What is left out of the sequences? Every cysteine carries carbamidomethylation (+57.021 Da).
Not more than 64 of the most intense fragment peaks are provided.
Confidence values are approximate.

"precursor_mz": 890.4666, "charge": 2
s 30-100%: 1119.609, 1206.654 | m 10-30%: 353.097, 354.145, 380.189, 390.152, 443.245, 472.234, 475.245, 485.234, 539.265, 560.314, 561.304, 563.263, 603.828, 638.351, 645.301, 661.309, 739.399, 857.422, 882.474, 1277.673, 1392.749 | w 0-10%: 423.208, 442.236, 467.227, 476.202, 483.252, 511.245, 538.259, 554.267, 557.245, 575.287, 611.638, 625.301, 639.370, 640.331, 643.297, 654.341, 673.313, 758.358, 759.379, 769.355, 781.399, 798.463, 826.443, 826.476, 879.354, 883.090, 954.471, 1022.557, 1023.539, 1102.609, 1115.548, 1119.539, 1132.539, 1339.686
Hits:
* GSASSIASPPVSTPVTGHK	probable
Calculated mass: 1778.9163 Da; Error: +1.3 ppm; Intensity explained: 47%; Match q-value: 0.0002; Protein: Lipoma-preferred partner homolog (Lpp, Q8BFW7); Species: Mus musculus; Neutral mass: 1778.919 Da; Residues whose order the peaks leave open: G1-S5, P10-V11, P14-V15, T16-K19
Identified fragments: b5 (390.15), y4 (442.24), b6-H2O (485.23), y11^2+ (560.31), y12^2+ (603.83), y6 (638.35), b8-H2O (643.30), b8 (661.31), y7 (739.40), b9 (758.36), y8 (826.44), b11 (954.47), y10 (1022.56), y11-NH3 (1102.61), y11 (1119.61), y12 (1206.65), y13 (1277.67)

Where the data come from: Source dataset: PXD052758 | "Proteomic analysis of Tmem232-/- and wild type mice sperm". The sample derives from Mus musculus. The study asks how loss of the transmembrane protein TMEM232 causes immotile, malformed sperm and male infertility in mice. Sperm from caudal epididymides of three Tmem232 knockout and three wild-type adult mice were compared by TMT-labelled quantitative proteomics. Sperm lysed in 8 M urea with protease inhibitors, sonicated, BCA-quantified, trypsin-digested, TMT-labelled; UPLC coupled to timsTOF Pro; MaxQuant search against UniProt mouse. Experimental condition: material: sperm from caudal epididymis; time: 8 weeks old; multiplexed genotypes: Tmem232 knockout and wild type. Digestion of the proteins employed trypsin. Instrument = timsTOF Pro. Charge deconvolution was applied to those fragments whose charge was readable.